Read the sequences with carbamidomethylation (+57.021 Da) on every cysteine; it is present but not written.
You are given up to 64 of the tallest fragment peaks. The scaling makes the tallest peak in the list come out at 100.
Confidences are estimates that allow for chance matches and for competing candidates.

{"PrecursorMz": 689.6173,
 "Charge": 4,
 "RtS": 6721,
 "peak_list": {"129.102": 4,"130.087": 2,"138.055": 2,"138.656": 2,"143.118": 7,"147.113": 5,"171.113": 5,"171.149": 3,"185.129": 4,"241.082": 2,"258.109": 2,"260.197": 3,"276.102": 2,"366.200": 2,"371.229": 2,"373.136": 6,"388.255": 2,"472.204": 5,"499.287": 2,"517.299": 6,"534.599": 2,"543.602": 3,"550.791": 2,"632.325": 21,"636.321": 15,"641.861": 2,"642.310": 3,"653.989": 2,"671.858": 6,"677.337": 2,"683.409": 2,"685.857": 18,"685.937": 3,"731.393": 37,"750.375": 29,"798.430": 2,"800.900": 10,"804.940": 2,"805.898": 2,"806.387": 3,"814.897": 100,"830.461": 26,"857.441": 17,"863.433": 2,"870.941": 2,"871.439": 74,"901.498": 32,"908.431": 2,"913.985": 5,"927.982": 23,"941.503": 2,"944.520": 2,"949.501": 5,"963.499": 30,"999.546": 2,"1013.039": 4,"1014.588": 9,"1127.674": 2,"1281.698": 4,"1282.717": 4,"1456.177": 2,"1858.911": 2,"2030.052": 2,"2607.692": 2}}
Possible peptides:
* SERLELRSEGNVEELLAVVDEQLK: secure
Formula: C117H199N33O43
Explained intensity: 84%
Measured neutral mass: 2754.440 Da
Fragment assignments: b14++ at 814.897 | b15++ at 871.439 | y6+ at 731.393 | y8+ at 901.498 | b17++ at 963.499 | b13++ at 750.375 | y7+ at 830.461 | b16++ at 927.982 | y5+ at 632.325 | b12++ at 685.857 | b11++ at 636.321 | y9+ at 1014.588 | int AV-CO at 143.118 | int DEQ at 373.136 | y4+ at 517.299 | int NVEE at 472.204 | y1+ at 147.113 | int AV at 171.113 | int LA at 185.129 | b18++ at 1013.039 | y1-H2O+ at 129.102 | y2+ at 260.197 | b14-NH3++ at 806.387 | b14+++ at 543.602 | int EQ at 258.109 | y10+ at 1127.674 | y3-NH3+ at 371.229 | b12-NH3++ at 677.337 | y3+ at 388.255 | b9++ at 550.791 | y4-H2O+ at 499.287 | y1-NH3+ at 130.087 | y6++ at 366.200 | b14-H2O++ at 805.898

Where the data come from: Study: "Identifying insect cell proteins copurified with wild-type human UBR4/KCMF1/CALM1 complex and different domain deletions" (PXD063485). The specimen is from Trichoplusia ni. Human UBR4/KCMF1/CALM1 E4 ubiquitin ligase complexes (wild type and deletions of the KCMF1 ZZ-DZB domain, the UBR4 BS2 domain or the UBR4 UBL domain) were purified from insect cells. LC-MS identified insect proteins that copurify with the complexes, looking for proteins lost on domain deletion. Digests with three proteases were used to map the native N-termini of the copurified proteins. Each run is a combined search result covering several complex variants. Recorded for this sample: strain: High Five cells; material: purified recombinant human UBR4/KCMF1/CALM1 complex with copurified insect proteins; extract: HisTrap affinity and size-exclusion purification. Proteins were cut into peptides with trypsin. Instrument used: Orbitrap Exploris 480. Fragmentation used: HCD.